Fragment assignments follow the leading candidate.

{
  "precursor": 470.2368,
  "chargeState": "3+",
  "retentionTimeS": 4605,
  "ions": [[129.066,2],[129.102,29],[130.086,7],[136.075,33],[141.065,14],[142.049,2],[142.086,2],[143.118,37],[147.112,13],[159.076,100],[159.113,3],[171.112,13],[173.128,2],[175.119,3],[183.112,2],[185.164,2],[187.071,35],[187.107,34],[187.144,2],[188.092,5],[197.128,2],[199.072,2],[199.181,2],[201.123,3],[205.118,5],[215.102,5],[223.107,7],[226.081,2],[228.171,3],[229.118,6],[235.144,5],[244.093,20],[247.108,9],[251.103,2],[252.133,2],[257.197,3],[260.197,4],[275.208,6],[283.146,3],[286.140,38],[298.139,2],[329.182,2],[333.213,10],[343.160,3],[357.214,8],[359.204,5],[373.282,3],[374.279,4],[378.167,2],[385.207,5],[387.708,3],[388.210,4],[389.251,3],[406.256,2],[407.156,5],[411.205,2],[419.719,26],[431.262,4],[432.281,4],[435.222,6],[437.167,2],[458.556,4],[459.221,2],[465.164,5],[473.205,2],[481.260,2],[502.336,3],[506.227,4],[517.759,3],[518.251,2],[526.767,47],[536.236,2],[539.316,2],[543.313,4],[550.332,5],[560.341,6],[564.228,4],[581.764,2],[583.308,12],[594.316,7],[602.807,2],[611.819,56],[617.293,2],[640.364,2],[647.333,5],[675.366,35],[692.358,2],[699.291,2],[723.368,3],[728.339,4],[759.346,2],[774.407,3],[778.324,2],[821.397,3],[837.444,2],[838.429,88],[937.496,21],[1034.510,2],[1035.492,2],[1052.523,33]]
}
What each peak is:
| m/z | ion |
|---|---|
| 129.066 | AG internal |
| 129.102 | y1-H2O |
| 130.086 | y1-NH3 |
| 136.075 | imm. Y |
| 143.118 | GL-CO internal |
| 147.112 | y1 |
| 159.076 | a2 |
| 171.112 | GL internal |
| 187.071 | b2 |
| 187.107 | DV-CO internal |
| 201.123 | LD-CO internal |
| 215.102 | DV internal |
| 226.081 | b3-H2O |
| 229.118 | LD internal |
| 244.093 | b3 |
| 286.140 | GLD internal |
| 329.182 | y5-H2O 2+ |
| 333.213 | y2 |
| 343.160 | DQV internal |
| 378.167 | DVY internal |
| 385.207 | GLDV internal |
| 407.156 | YDQ internal |
| 411.205 | y6-NH3 2+ |
| 419.719 | y6 2+ |
| 432.281 | y3 |
| 506.227 | VYDQ internal |
| 517.759 | y8-H2O 2+ |
| 518.251 | y8-NH3 2+ |
| 526.767 | y8 2+ |
| 543.313 | y4-NH3 |
| 560.341 | y4 |
| 583.308 | y9 2+ |
| 602.807 | y10-H2O 2+ |
| 611.819 | y10 2+ |
| 647.333 | y11 2+ |
| 675.366 | y5 |
| 821.397 | y6-NH3 |
| 838.429 | y6 |
| 937.496 | y7 |
| 1034.510 | y8-H2O |
| 1035.492 | y8-NH3 |
| 1052.523 | y8 |
Sequences that fit: {"DAGLDVYDQVK(+58.01)K": 0.55, "DAGLDVYDQVKK(+58.01)": 0.05}
Too few site-determining ions to place the modification firmly.
Measured neutral mass: 1407.689 Da

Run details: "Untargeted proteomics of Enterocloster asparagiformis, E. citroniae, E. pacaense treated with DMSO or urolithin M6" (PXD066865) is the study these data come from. Enzymatic digestion was performed using trypsin. Instrument: Orbitrap Fusion.